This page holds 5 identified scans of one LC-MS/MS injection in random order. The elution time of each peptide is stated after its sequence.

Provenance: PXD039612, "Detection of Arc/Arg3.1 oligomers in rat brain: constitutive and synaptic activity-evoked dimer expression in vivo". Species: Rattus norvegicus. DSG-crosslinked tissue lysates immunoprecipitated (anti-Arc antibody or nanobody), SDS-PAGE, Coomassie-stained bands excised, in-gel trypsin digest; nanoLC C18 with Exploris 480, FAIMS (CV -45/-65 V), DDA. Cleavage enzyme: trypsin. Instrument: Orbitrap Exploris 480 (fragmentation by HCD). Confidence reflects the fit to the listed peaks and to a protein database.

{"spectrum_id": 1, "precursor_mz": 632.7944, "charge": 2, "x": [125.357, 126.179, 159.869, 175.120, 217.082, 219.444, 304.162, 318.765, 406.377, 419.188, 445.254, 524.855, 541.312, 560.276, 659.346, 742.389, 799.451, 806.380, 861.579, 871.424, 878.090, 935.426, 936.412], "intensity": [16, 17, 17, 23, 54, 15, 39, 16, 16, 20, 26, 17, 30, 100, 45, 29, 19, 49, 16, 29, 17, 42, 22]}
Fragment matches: 175.120: y1 | 445.254: y4 | 560.276: y5 | 659.346: y6 | 806.380: y7 | 935.426: y8 | 217.082: b2 | 742.389: y7-CH4SO | 871.424: y8-CH4SO
Putative peptide: SELEM(+15.99)VN(+0.98)GNVR (secure)
Elution time: 27.4 minutes

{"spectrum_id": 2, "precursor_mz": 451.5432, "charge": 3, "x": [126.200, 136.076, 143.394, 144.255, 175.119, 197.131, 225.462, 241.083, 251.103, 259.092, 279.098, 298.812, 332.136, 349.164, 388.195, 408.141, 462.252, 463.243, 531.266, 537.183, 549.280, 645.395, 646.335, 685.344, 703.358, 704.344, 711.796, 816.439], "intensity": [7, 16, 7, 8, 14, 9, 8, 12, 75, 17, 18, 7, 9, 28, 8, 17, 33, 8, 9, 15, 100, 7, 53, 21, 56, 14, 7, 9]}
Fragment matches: 175.119: y1 | 349.164: y2 | 462.252: y3 | 549.280: y4 | 646.335: y5 | 703.358: y6 | 816.439: y7 | 279.098: b2 | 408.141: b3 | 537.183: b4 | 332.136: y2-NH3 | 531.266: y4-H2O | 685.344: y6-H2O | 251.103: a2 | 241.083: internal EE-H2O | 259.092: internal EE | 136.076: Y immonium
Putative peptide: DYEEIGPSIC(+71.04)R (probable)
Elution time: 52.4 minutes

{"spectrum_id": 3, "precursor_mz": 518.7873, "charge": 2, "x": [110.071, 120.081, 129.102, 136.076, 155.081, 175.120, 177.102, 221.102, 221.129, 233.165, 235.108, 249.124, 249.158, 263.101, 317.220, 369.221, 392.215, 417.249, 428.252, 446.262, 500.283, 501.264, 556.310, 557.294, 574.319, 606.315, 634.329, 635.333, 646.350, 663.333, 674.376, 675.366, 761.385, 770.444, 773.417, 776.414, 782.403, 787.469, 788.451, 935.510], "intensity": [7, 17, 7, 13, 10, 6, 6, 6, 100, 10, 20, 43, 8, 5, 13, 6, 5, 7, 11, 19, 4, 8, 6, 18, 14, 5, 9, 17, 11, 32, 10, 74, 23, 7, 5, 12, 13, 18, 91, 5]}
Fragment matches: 317.220: y3 | 446.262: y4 | 574.319: y5 | 675.366: y6 | 788.451: y7 | 935.510: y8 | 249.124: b2 | 129.102: y1-H2O | 428.252: y4-H2O | 557.294: y5-NH3 | 770.444: y7-H2O | 221.129: a2 | 120.081: F immonium
Putative peptide: TFITQQ(+0.98)GIK (secure)
Elution time: 42.9 minutes

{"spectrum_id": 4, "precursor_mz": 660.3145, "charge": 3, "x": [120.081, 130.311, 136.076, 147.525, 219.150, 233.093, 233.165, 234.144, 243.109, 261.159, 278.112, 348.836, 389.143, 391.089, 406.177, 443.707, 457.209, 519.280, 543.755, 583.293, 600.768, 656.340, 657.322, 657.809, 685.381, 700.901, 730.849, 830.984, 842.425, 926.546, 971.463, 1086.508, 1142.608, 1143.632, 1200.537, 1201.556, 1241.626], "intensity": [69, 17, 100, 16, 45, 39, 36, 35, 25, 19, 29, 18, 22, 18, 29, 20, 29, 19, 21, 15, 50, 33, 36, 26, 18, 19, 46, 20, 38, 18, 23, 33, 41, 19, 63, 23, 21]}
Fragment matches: 234.144: y2 | 519.280: y5 | 656.340: y6 | 842.425: y7 | 971.463: y8 | 1086.508: y9 | 543.755: y9^2 | 1200.537: y10 | 600.768: y10^2 | 657.322: y11^2 | 730.849: y12^2 | 278.112: b2 | 406.177: b3 | 389.143: b3-NH3 | 233.165: internal LF-CO | 243.109: internal NQ | 261.159: internal LF | 120.081: F immonium | 136.076: Y immonium
Putative peptide: YNQLFINN(+0.98)EWHDAVSK (probable); else YNQLFIN(+0.98)NEWHDAVSK (outside chance)
Elution time: 68.1 minutes

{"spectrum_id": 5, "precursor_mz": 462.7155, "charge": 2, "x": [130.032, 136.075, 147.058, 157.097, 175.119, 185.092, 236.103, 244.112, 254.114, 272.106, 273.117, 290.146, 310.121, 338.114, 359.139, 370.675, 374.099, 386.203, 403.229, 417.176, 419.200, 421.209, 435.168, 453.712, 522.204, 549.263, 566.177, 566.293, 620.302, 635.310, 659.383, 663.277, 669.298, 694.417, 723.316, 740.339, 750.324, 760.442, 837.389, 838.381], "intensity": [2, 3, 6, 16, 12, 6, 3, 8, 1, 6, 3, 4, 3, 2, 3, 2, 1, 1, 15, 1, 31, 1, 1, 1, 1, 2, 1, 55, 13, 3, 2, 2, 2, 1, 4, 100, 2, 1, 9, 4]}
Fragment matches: 175.119: y1 | 290.146: y2 | 403.229: y3 | 566.293: y4 | 740.339: y5 | 370.675: y5^2 | 837.389: y6 | 419.200: y6^2 | 185.092: b2 | 359.139: b3 | 522.204: b4 | 273.117: y2-NH3 | 386.203: y3-NH3 | 549.263: y4-NH3 | 723.316: y5-NH3 | 157.097: a2 | 453.712: p-H2O^2 | 244.112: internal PC(+71.04)-CO | 272.106: internal PC(+71.04) | 310.121: internal C(+71.04)Y-CO | 338.114: internal C(+71.04)Y | 435.168: internal PC(+71.04)Y | 663.277: internal PC(+71.04)YID | 136.075: Y immonium
Putative peptide: SPC(+71.04)YIDR (probable)
Elution time: 21.3 minutes